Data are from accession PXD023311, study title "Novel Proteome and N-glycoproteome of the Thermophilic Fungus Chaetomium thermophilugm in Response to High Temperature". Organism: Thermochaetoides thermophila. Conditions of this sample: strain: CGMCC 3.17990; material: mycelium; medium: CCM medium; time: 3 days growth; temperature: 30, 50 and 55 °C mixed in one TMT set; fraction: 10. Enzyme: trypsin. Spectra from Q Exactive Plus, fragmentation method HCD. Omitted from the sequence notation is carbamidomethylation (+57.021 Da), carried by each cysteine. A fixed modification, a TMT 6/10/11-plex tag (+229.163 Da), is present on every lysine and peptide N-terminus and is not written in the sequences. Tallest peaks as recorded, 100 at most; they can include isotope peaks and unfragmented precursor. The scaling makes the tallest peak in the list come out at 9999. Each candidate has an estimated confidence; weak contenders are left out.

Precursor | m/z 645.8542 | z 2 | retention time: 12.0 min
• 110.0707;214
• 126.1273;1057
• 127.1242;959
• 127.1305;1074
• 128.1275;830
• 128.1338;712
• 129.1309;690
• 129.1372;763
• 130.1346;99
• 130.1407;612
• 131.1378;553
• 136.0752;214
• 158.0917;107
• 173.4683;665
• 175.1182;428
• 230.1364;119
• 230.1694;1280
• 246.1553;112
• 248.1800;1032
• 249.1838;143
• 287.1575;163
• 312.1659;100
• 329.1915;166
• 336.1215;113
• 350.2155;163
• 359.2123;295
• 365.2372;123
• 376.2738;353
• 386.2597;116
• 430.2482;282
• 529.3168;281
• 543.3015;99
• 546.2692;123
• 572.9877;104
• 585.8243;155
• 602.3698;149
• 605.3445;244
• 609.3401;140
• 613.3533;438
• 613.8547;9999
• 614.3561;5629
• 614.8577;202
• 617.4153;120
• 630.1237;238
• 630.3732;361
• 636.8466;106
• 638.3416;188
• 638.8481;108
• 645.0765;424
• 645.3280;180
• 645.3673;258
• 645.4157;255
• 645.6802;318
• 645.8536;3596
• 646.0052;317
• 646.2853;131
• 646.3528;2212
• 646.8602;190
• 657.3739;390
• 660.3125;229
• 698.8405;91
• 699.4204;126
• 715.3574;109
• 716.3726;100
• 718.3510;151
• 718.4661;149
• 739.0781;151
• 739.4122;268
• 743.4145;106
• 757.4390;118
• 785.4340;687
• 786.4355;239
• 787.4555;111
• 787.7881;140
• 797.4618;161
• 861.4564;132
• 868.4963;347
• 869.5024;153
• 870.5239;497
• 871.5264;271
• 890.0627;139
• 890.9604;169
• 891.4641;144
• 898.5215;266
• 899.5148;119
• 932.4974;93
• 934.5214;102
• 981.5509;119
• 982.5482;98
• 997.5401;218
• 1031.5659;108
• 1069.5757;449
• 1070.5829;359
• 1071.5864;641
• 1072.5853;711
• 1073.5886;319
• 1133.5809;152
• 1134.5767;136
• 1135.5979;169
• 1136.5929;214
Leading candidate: EAVQQIM(+15.99)AR
Match probability: 90%
Monoisotopic mass: 1289.6965 Da
Bonds covered: 8 of 8
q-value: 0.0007
Species: Chaetomium thermophilum
Explained peaks: y1 175.1182 | y2 246.1553 | y7 861.4564 | y8 932.4974 | b1 359.2123 | b2 430.2482 | b3 529.3168 | b4 657.3739 | b5 785.4340 | b6 898.5215 | y1-NH3 158.0917 | y3-CH4SO 329.1915 | y7-CH4SO 797.4618 | y8-CH4SO 868.4963 | b7-CH4SO 981.5509 | a5 757.4390 | a6 870.5239 | parent-CH4SO^2+ 613.8547 | parent-H2O^2+ 636.8466 | parent^2+ 645.8536 | tag ion 230.1694 | tag reporter 126.1273 | tag reporter 127.1242 | tag reporter 127.1305 | tag reporter 128.1275 | tag reporter 128.1338 | tag reporter 129.1309 | tag reporter 129.1372 | tag reporter 130.1346 | tag reporter 130.1407 | tag reporter 131.1378 | parent-CH4SO^2+ isotope 614.3561 | parent-CH4SO^2+ 2nd isotope 614.8577 | parent^2+ isotope 646.3528 | parent^2+ 2nd isotope 646.8602 | b5 isotope 786.4355 | y8-CH4SO isotope 869.5024 | a6 isotope 871.5264 | b7-CH4SO isotope 982.5482